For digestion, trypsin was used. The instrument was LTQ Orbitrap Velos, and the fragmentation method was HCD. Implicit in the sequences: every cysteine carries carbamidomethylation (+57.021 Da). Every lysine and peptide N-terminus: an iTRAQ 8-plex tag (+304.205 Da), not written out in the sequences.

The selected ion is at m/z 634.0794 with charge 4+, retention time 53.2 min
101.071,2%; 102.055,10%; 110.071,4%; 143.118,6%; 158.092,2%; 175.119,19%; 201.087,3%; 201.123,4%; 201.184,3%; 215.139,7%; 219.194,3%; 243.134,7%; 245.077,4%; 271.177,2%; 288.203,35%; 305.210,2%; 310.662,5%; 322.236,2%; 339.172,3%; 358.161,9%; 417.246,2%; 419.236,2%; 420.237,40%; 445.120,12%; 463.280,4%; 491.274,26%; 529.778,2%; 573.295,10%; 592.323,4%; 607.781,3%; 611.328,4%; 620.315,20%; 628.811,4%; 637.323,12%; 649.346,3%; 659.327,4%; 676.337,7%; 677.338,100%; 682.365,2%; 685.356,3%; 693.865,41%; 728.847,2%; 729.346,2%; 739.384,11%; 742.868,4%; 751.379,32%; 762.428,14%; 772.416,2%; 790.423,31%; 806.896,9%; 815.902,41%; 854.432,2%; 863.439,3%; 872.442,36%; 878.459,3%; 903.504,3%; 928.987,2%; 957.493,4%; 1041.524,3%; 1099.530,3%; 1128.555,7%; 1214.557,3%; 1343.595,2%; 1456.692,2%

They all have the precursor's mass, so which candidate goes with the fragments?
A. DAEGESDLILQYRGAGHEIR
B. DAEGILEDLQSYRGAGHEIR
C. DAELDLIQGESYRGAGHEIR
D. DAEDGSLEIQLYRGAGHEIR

Best fit: B

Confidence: 0.99
Fragment assignments: 101.071 (imm(Q)), 102.055 (imm(E)), 110.071 (imm(H)), 158.092 (y1-NH3), 175.119 (y1), 201.087 (int. AE), 215.139 (int. LE-CO), 243.134 (int. LE), 245.077 (int. ED), 271.177 (y2-NH3), 288.203 (y2), 305.210 (intact tag), 358.161 (int. LED), 417.246 (y3), 420.237 (b1), 463.280 (a2), 491.274 (b2), 529.778 (y9++), 573.295 (y10++), 592.323 (a3), 611.328 (y5), 620.315 (b3), 628.811 (y11-NH3++), 637.323 (y11++), 649.346 (a4), 659.327 (b4-H2O), 677.338 (b4), 682.365 (y6), 685.356 (y12-NH3++), 693.865 (y12++), 739.384 (y7), 742.868 (y13-NH3++), 751.379 (y13++), 762.428 (a5), 772.416 (b5-H2O), 790.423 (b5), 806.896 (y14-H2O++), 815.902 (y14++), 863.439 (y15-H2O++), 872.442 (y15++), 878.459 (y8-NH3), 903.504 (b6), 928.987 (y16++), 957.493 (y17++), 1041.524 (y9-NH3), 1128.555 (y10-NH3)